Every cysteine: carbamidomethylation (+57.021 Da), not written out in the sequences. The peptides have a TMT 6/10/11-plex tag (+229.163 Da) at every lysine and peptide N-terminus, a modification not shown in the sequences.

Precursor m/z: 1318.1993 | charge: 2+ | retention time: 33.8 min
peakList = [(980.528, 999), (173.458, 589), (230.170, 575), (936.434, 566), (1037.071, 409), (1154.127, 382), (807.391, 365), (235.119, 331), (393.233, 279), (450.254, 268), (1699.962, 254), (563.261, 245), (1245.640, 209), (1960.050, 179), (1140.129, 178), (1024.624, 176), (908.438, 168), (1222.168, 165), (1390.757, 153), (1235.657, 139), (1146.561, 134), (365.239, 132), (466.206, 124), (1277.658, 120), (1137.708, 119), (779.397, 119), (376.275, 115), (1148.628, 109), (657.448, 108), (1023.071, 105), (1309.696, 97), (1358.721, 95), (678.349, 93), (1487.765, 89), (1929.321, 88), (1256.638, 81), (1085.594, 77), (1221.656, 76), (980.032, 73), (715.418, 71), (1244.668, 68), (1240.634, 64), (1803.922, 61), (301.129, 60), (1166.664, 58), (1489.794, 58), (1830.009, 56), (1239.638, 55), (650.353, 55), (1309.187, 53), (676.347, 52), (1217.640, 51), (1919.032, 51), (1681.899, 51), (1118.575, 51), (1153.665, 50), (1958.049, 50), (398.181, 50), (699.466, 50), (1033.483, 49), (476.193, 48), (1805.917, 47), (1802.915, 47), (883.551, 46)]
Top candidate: YGPMEEPLVIEKDLPHYF
Probability: 0.99
Other contenders: none
Chemical formula: C119[13C]8H189N23[15N]2O33S
Calculated mass: 2634.3809 Da
Error: +1.2 ppm
Matched intensity: 72%
Cleavages seen: 15 of 17
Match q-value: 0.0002
From protein: Phospholipid hydroperoxide glutathione peroxidase GPX4 (GPX4, P36969)
Residues: 180-197
Observed mass: 2634.384 Da
Order not fixed by the main ion series: P3-M4, K12-D13
Fragment annotation: 230.17: whole tag, 235.12: internal-PH, 301.13: internal-HY, 365.24: a1, 393.23: b1, 398.18: internal-PHY, 450.25: b2, 466.21: y3, 563.26: y4, 650.35: a4, 676.35: y5, 678.35: b4, 715.42: internal-IEKD, 779.40: a5, 807.39: b5, 908.44: a6, 936.43: b6, 980.53: b13++, 1033.48: b7, 1037.07: b14++, 1085.59: b15++, 1118.58: a8, 1146.56: b8, 1148.63: y7, 1154.13: b16++, 1217.64: a9, 1235.66: b17++, 1245.64: b9, 1309.19: p-H2O++, 1309.70: p-NH3++, 1358.72: b10, 1390.76: y9, 1487.77: b11, 1699.96: y12, 1958.05: y14, 1960.05: b13

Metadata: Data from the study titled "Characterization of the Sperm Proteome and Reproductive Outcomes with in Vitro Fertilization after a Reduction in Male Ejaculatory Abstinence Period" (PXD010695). Species of origin: Homo sapiens. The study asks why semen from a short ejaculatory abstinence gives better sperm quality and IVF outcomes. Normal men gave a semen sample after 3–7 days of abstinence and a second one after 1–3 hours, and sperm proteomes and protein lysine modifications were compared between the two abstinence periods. Sample details: material: sperm from semen; clinical group: normal. Digestion: trypsin. MS/MS on Orbitrap Fusion, fragmentation by HCD.